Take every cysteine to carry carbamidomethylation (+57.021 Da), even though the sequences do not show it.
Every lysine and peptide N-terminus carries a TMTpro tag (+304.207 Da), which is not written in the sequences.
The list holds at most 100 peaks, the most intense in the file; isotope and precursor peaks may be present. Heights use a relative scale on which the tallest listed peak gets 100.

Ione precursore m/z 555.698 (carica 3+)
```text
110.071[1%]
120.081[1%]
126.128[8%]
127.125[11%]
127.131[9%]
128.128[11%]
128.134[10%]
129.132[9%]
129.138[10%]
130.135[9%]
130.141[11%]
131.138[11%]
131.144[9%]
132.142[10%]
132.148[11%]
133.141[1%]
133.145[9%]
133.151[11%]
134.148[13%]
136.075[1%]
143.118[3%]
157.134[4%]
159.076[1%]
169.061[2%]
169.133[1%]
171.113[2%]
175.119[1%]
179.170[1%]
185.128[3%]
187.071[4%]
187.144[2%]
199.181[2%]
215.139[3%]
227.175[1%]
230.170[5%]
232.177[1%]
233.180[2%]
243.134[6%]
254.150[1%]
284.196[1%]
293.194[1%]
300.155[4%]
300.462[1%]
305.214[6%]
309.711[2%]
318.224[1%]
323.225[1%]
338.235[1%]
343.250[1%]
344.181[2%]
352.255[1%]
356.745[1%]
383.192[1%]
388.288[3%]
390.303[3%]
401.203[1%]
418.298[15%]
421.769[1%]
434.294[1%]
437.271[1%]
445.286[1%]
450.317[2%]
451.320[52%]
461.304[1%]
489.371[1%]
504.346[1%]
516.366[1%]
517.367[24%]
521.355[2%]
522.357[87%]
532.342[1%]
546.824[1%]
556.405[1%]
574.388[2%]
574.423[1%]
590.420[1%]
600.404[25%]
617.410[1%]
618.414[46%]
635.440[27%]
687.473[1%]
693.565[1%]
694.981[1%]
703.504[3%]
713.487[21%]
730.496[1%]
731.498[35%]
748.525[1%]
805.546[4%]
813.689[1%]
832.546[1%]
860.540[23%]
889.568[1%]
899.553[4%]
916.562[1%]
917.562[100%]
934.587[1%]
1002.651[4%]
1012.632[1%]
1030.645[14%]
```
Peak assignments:
451.320: y1
522.357: y2
635.440: y3
318.224: y3++
748.525: y4
805.546: y5
934.587: y6
418.298: b1
517.367: b2
618.414: b3
731.498: b4
860.540: b5
917.562: b6
1030.645: b7
434.294: y1-NH3
504.346: y2-H2O
309.711: y3-NH3++
600.404: b3-H2O
713.487: b4-H2O
899.553: b6-H2O
1012.632: b7-H2O
390.303: a1
489.371: a2
590.420: a3
703.504: a4
832.546: a5
889.568: a6
1002.651: a7
143.118: internal GL-CO
157.134: internal LA-CO
159.076: internal EG-CO
169.061: internal EG-H2O
171.113: internal GL
185.128: internal LA
187.071: internal EG
187.144: internal TL-CO
199.181: internal LL-CO
215.139: internal TL
227.175: internal LL
243.134: internal LE
284.196: internal GLL
300.155: internal LEG
344.181: internal TLE
401.203: internal TLEG
305.214: whole tag
126.128: tag reporter
127.125: tag reporter
127.131: tag reporter
128.128: tag reporter
128.134: tag reporter
129.132: tag reporter
129.138: tag reporter
130.135: tag reporter
130.141: tag reporter
131.138: tag reporter
131.144: tag reporter
132.142: tag reporter
132.148: tag reporter
133.141: tag reporter
133.145: tag reporter
133.151: tag reporter
134.148: tag reporter
First choice: LVTLEGLLAK, probability 99%
Mods: only the fixed ones
Calculated monoisotopic mass: 1664.0733 Da
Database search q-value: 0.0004
Protein: SUN domain-containing protein 1 isoform X1 (SUN1, A0A9F2R9I4)
Location: 560-569
Organism: Python bivittatus
Residues whose order the peaks leave open: none

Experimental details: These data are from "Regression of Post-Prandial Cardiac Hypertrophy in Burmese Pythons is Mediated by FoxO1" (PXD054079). Sample species: Python bivittatus. Sample details: material: heart ventricle tissue; mixed: pooled feeding timepoints (TMT multiplex). Enzymatic digestion was performed using trypsin. The mass spectrometer used for acquisition was Q Exactive HF-X. Processing: isotope clusters collapsed and converted to charge 1; other peaks left as measured.